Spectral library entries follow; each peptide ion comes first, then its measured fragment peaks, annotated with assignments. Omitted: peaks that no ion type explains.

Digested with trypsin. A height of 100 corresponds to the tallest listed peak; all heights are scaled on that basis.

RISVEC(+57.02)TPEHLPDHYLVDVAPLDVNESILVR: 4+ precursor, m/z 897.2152
274.187   4% y2 / 326.171   25% internal LPD / 328.184   3% internal LVD / 350.145   3% internal PDH
387.270   8% y3 / 425.241   7% internal PLDV / 491.248   2% internal YLVD / 500.355   4% y4
513.208   3% internal PDHY / 585.338   4% b5 / 587.388   17% y5 / 605.288   6% b10++
612.292   4% b15+++ / 626.291   2% internal PDHYL / 627.855   9% y11++ / 649.982   4% b16+++
661.831   3% b11++ / 668.323   2% internal PLDVNE / 716.431   12% y6 / 721.350   8% b18+++
725.364   3% internal PDHYLV / 745.371   3% b6 / 767.866   3% b13++ / 818.416   2% a7
830.473   33% y7 / 836.402   5% b14++ / 846.408   6% b7 / 917.931   4% b15++
929.542   24% y8 / 974.474   3% b16++ / 1044.569   40% y9 / 1072.510   10% b9
1081.523   8% b18++ / 1157.657   15% y10 / 1166.571   8% b20++ / 1209.576   5% b10
1236.699   3% y11-H2O / 1237.689   5% y11-NH3 / 1254.705   100% y11 / 1294.659   4% a11
1322.652   13% b11 / 1325.740   18% y12 / 1424.801   4% y13 / 1534.734   5% b13
1539.822   6% y14 / 1540.849   4% y14 isotope
Conf.: very strong, 99%